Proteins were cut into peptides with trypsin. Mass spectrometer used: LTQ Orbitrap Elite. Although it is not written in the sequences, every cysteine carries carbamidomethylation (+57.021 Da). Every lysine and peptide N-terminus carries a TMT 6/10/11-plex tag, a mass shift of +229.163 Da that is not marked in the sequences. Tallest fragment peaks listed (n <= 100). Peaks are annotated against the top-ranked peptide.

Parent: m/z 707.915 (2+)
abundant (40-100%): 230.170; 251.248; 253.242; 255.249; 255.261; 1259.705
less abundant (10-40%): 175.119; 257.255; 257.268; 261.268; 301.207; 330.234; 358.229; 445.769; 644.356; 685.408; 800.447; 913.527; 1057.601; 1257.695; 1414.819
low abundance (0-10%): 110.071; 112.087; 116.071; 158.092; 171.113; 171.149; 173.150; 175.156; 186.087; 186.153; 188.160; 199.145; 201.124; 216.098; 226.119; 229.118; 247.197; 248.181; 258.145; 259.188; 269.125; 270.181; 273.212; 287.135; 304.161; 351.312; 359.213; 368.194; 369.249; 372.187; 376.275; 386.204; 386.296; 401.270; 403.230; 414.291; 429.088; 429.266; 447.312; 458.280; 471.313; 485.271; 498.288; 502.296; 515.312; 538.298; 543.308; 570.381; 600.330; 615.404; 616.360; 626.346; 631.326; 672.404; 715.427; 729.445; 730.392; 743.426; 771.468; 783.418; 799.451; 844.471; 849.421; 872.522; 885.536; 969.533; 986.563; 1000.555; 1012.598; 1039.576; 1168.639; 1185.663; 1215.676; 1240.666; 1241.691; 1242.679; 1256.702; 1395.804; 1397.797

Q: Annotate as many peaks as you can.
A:
- imm. R-NH3, 112.087
- y1-NH3, 158.092
- y1, 175.119
- whole tag, 230.170
- int TVG, 258.145
- int VGL, 270.181
- y2-NH3, 287.135
- y2, 304.161
- a1, 330.234
- b1, 358.229
- int VGLV, 369.249
- int NTVG, 372.187
- y3-NH3, 386.204
- a2, 401.270
- y3, 403.230
- b2, 429.266
- y4-NH3, 485.271
- y4, 502.296
- a3, 515.312
- b3, 543.308
- a4, 616.360
- b4-H2O, 626.346
- b4, 644.356
- y6, 672.404
- a5, 715.427
- b5, 743.426
- y7, 771.468
- b6-NH3, 783.418
- b6, 800.447
- y8, 872.522
- a7, 885.536
- b7, 913.527
- y9-NH3, 969.533
- y9, 986.563
- b8, 1012.598
- y10, 1057.601
- precursor, 1414.819

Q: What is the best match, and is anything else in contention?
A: QANTVGLVVER
Estimated probability: 99%
Probable co-eluting peptide: AIGVDNPAAK, charge 2, m/z 707.43; its peaks: y1 376.275, b2 414.291, y2 447.312, b3 471.313, b4 570.381, y4 615.404, b5 685.408, y5 729.445, b6 799.451, y6 844.471, y8 1000.555